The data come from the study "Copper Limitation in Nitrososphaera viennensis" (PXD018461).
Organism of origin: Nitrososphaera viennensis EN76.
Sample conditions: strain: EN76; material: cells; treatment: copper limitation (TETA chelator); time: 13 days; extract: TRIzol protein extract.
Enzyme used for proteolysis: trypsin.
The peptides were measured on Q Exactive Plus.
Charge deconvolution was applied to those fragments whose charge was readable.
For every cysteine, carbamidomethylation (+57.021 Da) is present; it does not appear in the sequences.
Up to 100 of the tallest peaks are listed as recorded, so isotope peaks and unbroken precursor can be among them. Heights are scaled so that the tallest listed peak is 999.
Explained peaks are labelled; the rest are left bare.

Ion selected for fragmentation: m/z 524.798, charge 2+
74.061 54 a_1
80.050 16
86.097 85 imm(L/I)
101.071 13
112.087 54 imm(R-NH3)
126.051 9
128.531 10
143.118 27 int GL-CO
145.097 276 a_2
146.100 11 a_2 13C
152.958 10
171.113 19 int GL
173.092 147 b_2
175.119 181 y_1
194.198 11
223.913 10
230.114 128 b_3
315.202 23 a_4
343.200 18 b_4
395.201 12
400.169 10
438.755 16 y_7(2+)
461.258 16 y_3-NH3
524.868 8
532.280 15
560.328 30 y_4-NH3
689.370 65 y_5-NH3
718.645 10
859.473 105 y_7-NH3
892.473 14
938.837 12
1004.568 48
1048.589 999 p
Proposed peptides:
1) TAGLEVFRR: near certain
Formula: C46H77N15O13 | Explained intensity: 92% | Bonds covered: 4 of 8 | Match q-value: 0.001 | Residues the ladder does not order: T1-A2, E5-R8